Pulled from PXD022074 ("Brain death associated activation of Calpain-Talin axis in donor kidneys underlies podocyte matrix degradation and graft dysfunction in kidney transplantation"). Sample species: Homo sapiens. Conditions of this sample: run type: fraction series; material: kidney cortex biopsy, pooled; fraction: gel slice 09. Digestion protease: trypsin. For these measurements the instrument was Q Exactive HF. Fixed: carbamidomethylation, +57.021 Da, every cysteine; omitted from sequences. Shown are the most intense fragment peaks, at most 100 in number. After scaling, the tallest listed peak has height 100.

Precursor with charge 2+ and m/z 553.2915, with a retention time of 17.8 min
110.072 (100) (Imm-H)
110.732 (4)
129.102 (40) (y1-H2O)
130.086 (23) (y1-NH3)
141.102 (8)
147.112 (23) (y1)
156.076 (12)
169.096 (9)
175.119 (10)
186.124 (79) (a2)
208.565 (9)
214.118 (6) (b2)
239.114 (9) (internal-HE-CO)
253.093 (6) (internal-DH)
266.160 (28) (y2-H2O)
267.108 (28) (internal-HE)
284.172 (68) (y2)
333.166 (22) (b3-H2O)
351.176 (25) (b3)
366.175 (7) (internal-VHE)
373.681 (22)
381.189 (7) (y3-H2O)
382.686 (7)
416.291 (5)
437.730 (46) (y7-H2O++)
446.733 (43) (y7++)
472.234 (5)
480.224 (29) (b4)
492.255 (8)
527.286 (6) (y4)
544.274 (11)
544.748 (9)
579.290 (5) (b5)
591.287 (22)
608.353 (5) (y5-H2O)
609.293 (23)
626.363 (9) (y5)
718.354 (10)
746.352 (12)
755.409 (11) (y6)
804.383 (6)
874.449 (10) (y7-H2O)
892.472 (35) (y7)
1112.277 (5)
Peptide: NVHEVKDHK
Confidence in the match: 99%
Close rivals: none in contention
Mods: none | Monoisotopic mass: 1104.5676 Da | Backbone bonds with an ion: 6 of 8 | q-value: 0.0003 | From protein: Protein kinase C alpha type (PRKCA, P17252) | Position in protein: 30-38 | Taxon: Homo sapiens | Measured neutral mass: 1104.568 Da